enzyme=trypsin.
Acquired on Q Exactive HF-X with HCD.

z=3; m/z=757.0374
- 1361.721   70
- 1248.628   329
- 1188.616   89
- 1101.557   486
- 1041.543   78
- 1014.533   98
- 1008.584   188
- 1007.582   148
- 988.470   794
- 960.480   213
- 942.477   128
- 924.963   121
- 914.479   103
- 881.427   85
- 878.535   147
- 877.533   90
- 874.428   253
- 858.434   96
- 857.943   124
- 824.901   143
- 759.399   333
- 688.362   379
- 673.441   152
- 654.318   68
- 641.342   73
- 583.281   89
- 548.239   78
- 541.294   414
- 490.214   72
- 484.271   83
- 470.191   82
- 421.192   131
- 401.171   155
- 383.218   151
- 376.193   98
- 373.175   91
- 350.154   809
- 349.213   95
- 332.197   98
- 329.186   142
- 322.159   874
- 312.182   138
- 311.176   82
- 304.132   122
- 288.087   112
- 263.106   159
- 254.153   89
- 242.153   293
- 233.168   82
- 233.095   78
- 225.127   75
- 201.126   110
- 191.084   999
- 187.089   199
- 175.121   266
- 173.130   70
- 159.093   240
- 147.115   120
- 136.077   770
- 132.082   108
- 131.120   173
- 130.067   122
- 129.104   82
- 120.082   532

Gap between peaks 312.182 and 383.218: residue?
Spacing 71.036 -> alanine (A), residue mass 71.037.

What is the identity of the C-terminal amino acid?
R, arginine.

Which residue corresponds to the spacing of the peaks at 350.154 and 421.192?
The peaks are 71.038 apart, matching alanine (A) with residue mass 71.037.

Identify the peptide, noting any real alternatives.
YWASLGDDLFINDAFGTAHR
Assignment confidence: 99%

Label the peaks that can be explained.
imm. F = 120.08 | imm. Y = 136.08 | imm. W = 159.09 | internal SL-CO = 173.13 | y(1) = 175.12 | internal SL = 201.13 | internal GDD = 288.09 | y(2) = 312.18 | a(2) = 322.16 | b(2) = 350.15 | internal SLGD = 373.18 | internal DLF = 376.19 | y(3) = 383.22 | internal LGDD = 401.17 | b(3) = 421.19 | y(4) = 484.27 | b(4)-H2O = 490.21 | y(5) = 541.29 | y(6) = 688.36 | y(7) = 759.40 | y(15)^2+ = 824.90 | y(8) = 874.43 | y(17)^2+ = 924.96 | y(18)^2+ = 960.48 | y(9) = 988.47 | y(10) = 1101.56 | y(11) = 1248.63 | y(12) = 1361.72
Likely co-fragmented peptide: LQSLIAAQQQFVSDVSHELR, charge 3, m/z 757.08; its peaks: b(2) = 242.15 | b(3) = 329.19 | y(5) = 641.34 | y(8) = 942.48 | y(9) = 1041.54 | y(10) = 1188.62